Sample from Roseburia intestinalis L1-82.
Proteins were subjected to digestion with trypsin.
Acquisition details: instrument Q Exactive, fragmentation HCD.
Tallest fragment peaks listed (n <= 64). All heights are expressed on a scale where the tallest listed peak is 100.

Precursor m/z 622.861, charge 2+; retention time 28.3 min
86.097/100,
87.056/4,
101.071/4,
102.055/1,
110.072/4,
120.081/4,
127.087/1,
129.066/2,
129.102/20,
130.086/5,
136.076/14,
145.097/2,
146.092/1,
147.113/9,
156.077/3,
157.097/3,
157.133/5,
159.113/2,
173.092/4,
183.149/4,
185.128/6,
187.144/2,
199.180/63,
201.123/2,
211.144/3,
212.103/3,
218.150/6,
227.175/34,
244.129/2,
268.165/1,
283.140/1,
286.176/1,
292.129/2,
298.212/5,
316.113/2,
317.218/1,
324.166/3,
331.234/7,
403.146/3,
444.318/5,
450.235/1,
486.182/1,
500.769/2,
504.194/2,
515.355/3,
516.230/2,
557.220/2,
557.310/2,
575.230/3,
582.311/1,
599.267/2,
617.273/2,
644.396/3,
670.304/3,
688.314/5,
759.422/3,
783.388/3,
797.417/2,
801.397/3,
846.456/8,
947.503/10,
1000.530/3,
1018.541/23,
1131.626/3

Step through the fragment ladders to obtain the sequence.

The precursor is at m/z 622.861, its charge is 2+, and its neutral mass is 1243.707 Da.

y ions read from the C-terminal end; the starting point is water plus a proton (19.018):
y1 147.113: +128.095 = K
y2 218.150: +71.037 = A
y3 331.234: +113.084 = L/I
y4 444.318: +113.084 = L/I
y5 515.355: +71.037 = A
y6 644.396: +129.041 = E
y7 759.422: +115.026 = D
y8 846.456: +87.034 = S
y9 947.503: +101.047 = T
y10 1018.541: +71.038 = A
y11 1131.626: +113.085 = L/I
Difference between MH+ and the last y ion: 113.09 = L/I

The b ions, taken from the N-terminus, build up from a proton (1.007):
b2 227.175: +226.168 = a gap consistent with L/I + L/I
b3 298.212: +71.037 = A
b? 801.397: +503.185 = an unresolved gap

This spectrum was matched to ILATSDEALLAK, which has a computed mass of 1243.702 Da. The mass differences alone cannot distinguish L from I.

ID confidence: confident, 99%
Explained peaks: 86.10 -> imm L/I, 102.06 -> imm E, 129.10 -> y1-H2O, 130.09 -> y1-NH3, 145.10 -> int. AT-CO, 147.11 -> y1, 157.13 -> int. LA-CO, 173.09 -> int. AT, 185.13 -> int. LA, 199.18 -> a2, 201.12 -> y2-NH3, 218.15 -> y2, 227.18 -> b2, 268.17 -> int. LAT-H2O, 286.18 -> int. LAT, 298.21 -> b3, 316.11 -> int. DEA, 331.23 -> y3, 403.15 -> int. SDEA, 444.32 -> y4, 500.77 -> y10-H2O++, 515.36 -> y5, 557.31 -> y11-H2O++, 644.40 -> y6, 759.42 -> y7, 783.39 -> b8-H2O, 801.40 -> b8, 846.46 -> y8, 947.50 -> y9, 1000.53 -> y10-H2O, 1018.54 -> y10, 1131.63 -> y11